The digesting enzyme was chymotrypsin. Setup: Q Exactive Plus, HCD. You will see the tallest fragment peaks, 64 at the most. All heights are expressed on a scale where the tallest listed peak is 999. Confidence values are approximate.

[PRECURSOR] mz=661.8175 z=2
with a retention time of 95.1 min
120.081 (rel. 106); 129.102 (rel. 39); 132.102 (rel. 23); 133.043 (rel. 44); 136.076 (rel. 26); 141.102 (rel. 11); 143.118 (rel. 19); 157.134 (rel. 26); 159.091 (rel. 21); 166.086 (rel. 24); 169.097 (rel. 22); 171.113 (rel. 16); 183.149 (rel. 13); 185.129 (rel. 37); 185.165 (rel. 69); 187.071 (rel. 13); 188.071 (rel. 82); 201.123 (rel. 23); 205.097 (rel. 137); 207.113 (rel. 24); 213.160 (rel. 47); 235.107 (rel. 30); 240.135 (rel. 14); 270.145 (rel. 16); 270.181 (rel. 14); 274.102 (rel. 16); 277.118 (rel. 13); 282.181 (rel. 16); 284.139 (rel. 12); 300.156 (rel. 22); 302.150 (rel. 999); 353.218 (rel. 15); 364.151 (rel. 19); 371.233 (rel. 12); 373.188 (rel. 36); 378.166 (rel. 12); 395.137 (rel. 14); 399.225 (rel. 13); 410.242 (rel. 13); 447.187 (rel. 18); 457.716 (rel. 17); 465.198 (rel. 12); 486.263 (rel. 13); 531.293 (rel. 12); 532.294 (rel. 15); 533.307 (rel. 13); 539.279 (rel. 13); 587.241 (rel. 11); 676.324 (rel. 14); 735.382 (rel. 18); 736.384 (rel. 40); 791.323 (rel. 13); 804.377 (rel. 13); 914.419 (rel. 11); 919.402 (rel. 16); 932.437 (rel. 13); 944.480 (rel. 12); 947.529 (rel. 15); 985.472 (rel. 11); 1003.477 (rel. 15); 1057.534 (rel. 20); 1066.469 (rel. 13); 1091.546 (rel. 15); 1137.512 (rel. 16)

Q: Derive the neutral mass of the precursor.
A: The expression (m/z − 1.00728) × 2 evaluates to 1321.620 Da.

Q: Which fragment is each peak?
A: 205.10 (y1 +W) | 302.15 (y2 +P) | 373.19 (y3 +A) | 213.16 (b2 +VL) | 270.18 (b3 +G) | 399.23 (b4 +E) | 486.26 (b5 +S) | 284.14 (y2-H2O) | 932.44 (b9-H2O) | 1003.48 (b10-H2O) | 185.17 (a2) | 141.10 (internal AP-CO) | 143.12 (internal LG-CO) | 169.10 (internal AP) | 171.11 (internal LG) | 187.07 (internal GE) | 207.11 (internal SF-CO) | 235.11 (internal SF) | 274.10 (internal GES) | 277.12 (internal FE) | 300.16 (internal LGE) | 364.15 (internal ESF) | 378.17 (internal FET) | 465.20 (internal SFET) | 120.08 (imm. F) | 159.09 (imm. W)

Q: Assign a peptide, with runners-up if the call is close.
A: VLGESFETSAPW
Certainty: 0.99

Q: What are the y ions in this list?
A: y1, y2 and y3.

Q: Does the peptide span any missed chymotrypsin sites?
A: 2 in total, after L2 and F6.

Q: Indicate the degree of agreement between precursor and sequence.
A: The calculated m/z is 661.8168, so the error is +1.1 ppm.